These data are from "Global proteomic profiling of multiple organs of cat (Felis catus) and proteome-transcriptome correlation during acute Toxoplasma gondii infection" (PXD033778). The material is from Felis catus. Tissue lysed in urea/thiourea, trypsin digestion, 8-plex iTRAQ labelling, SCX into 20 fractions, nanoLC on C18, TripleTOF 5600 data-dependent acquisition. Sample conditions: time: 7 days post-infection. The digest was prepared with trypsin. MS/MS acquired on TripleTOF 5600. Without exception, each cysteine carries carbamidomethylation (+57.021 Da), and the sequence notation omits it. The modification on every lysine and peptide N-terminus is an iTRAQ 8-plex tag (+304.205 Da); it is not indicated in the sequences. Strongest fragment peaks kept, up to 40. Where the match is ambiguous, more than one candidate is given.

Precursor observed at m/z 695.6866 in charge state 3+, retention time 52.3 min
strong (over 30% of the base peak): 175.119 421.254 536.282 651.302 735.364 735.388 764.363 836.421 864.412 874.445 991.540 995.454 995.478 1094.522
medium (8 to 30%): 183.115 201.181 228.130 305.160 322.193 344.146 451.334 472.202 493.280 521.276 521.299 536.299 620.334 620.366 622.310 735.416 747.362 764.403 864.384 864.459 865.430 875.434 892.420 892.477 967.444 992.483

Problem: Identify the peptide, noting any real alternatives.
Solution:
1. SEVDEMVVQLDDVFR (0.99)

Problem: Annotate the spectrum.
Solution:
- y1, 175.119
- y2-NH3, 305.160
- y2, 322.193
- EVD internal, 344.146
- y3, 421.254
- QLDD internal, 472.202
- y4, 536.282
- b3, 620.366
- y5, 651.302
- b4, 735.388
- y6-NH3, 747.362
- y6, 764.403
- b5, 864.412
- y7-H2O, 874.445
- y7-NH3, 875.434
- y8, 991.540
- b6, 995.454
- b7, 1094.522

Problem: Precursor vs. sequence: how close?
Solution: The m/z calculates to 695.6874, so the error is -1.1 ppm.

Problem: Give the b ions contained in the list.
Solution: b3, b4, b5, b6 and b7.

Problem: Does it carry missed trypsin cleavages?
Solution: No.